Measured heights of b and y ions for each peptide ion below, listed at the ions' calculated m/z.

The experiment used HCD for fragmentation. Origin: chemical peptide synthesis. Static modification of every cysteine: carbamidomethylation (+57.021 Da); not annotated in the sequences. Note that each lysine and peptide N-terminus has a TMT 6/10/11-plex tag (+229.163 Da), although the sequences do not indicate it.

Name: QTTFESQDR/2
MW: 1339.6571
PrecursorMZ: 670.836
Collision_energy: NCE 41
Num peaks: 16
175.119 100 y(1)
290.146 8 y(2)
358.229 42 b(1)
418.204 4 y(3)
459.276 20 b(2)
505.237 48 y(4)
560.324 40 b(3)
634.279 8 y(5)
707.393 32 b(4)
781.348 12 y(6)
836.435 41 b(5)
882.395 17 y(7)
923.467 15 b(6)
983.443 32 y(8)
1051.526 4 b(7)
1166.553 19 b(8)

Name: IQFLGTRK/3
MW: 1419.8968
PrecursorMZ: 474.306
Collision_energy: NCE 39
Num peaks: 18
266.692 2 y(2)++
317.216 4 y(3)++
343.254 34 b(1)
345.727 5 y(4)++
376.276 58 y(1)
402.269 6 y(5)++
471.313 100 b(2)
475.803 11 y(6)++
523.321 11 b(7)++
539.832 51 y(7)++
618.381 79 b(3)
690.446 8 y(4)
731.465 14 b(4)
788.487 11 b(5)
803.530 4 y(5)
889.534 3 b(6)
950.598 4 y(6)
1078.657 3 y(7)

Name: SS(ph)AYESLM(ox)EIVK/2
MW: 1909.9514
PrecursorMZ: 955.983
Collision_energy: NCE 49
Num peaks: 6
317.202 72 b(1)
376.276 100 y(1)
475.344 50 y(2)
484.201 10 b(2)
588.428 14 y(3)
717.471 12 y(4)

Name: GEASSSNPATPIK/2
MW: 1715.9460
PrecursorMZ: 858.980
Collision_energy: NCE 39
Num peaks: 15
287.192 24 b(1)
376.276 89 y(1)
416.234 67 b(2)
487.271 40 b(3)
489.360 14 y(2)
574.303 41 b(4)
586.413 87 y(3)
661.335 31 b(5)
687.460 18 y(4)
748.367 34 b(6)
855.550 12 y(6)
862.410 100 b(7)
959.463 14 b(8)
1030.500 18 b(9)
1131.548 8 b(10)

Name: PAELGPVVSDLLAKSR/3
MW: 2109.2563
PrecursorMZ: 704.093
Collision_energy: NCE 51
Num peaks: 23
175.119 23 y(1)
262.151 8 y(2)
310.208 1 y(3)++
327.223 3 b(1)
345.727 1 y(4)++
398.260 39 b(2)
402.269 2 y(5)++
458.811 7 y(6)++
516.324 1 y(7)++
527.303 100 b(3)
619.409 3 y(3)
640.387 26 b(4)
690.446 7 y(4)
697.408 71 b(5)
794.461 3 b(6)
803.530 5 y(5)
893.529 6 b(7)
916.614 12 y(6)
1031.641 2 y(7)
1118.673 5 y(8)
1194.657 2 b(10)
1217.741 3 y(9)
1470.884 1 y(12)

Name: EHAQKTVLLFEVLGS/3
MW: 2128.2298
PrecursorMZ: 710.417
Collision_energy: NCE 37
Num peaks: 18
106.050 4 y(1)
163.071 6 y(2)
248.639 1 b(2)++
276.155 4 y(3)
348.187 2 b(4)++
359.213 6 b(1)
496.272 5 b(2)
526.816 7 b(5)++
567.309 3 b(3)
577.340 18 b(6)++
626.874 50 b(7)++
683.416 94 b(8)++
695.367 2 b(4)
739.958 97 b(9)++
813.493 41 b(10)++
877.503 7 y(8)
878.014 100 b(11)++
927.548 11 b(12)++

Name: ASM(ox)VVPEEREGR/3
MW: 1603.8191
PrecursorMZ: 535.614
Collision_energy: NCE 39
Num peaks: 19
175.119 9 y(1)
232.140 32 y(2)
259.146 28 y(4)++
301.207 10 b(1)
323.667 100 y(5)++
361.183 7 y(3)
388.239 9 b(2)
436.715 36 y(7)++
486.249 8 y(8)++
517.284 2 y(4)
535.275 33 b(3)
535.783 6 y(9)++
634.343 16 b(4)
646.327 2 y(5)
687.350 1 b(10)++
733.412 3 b(5)
775.369 1 y(6)
872.422 14 y(7)
971.490 1 y(8)

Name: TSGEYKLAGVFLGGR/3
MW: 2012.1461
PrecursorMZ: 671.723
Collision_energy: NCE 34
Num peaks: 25
175.119 64 y(1)
289.162 12 y(3)
331.218 40 b(1)
402.246 18 y(4)
418.250 16 b(2)
475.271 6 b(3)
549.314 30 y(5)
562.821 87 b(6)++
604.314 38 b(4)
619.363 72 b(7)++
623.895 16 y(10)++
648.383 24 y(6)
654.882 62 b(8)++
683.393 100 b(9)++
705.427 93 y(11)++
732.927 86 b(10)++
767.377 11 b(5)
776.441 39 y(8)
798.459 21 y(13)++
806.461 81 b(11)++
841.975 51 y(14)++
863.003 23 b(12)++
889.525 26 y(9)
891.514 20 b(13)++
920.024 39 b(14)++

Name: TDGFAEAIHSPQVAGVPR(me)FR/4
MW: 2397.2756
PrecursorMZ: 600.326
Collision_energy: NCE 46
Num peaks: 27
175.119 36 y(1)
197.124 3 y(4)+++
295.182 4 y(4)++
322.187 8 y(2)
331.218 13 b(1)
373.227 4 y(6)++
408.746 8 y(7)++
446.245 53 b(2)
458.280 12 y(8)++
503.266 62 b(3)
522.309 15 y(9)++
570.835 58 y(10)++
586.301 3 b(9)++
589.357 18 y(4)
614.352 26 y(11)++
629.817 2 b(10)++
650.335 98 b(4)
682.881 4 y(12)++
721.372 73 b(5)
745.447 13 y(6)
816.484 16 y(7)
850.414 100 b(6)
915.552 10 y(8)
921.452 52 b(7)
1034.536 12 b(8)
1043.611 3 y(9)
1140.664 6 y(10)

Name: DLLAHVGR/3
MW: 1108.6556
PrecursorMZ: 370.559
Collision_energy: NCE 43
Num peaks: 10
175.119 20 y(1)
232.140 16 y(2)
234.638 7 y(4)++
331.209 30 y(3)
345.197 100 b(1)
458.281 46 b(2)
468.268 8 y(4)
539.305 5 y(5)
571.365 15 b(3)
642.402 3 b(4)

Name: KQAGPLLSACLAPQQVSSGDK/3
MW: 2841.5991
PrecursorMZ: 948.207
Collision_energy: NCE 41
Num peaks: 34
294.218 2 b(1)++
358.247 7 b(2)++
376.276 68 y(1)
393.766 10 b(3)++
422.276 37 b(4)++
470.803 25 b(5)++
491.303 8 y(2)
527.345 100 b(6)++
548.324 23 y(3)
583.887 70 b(7)++
587.428 22 b(1)
587.817 1 y(9)++
627.403 68 b(8)++
635.356 24 y(4)
662.921 28 b(9)++
715.487 16 b(2)
722.388 55 y(5)
742.937 20 b(10)++
786.524 14 b(3)
799.479 3 b(11)++
821.457 22 y(6)
834.997 2 b(12)++
843.545 16 b(4)
940.598 2 b(5)
949.515 10 y(7)
1053.682 10 b(6)
1077.574 4 y(8)
1166.766 7 b(7)
1174.627 17 y(9)
1245.664 3 y(10)
1253.798 4 b(8)
1324.835 3 b(9)
1484.866 2 b(10)
1597.950 1 b(11)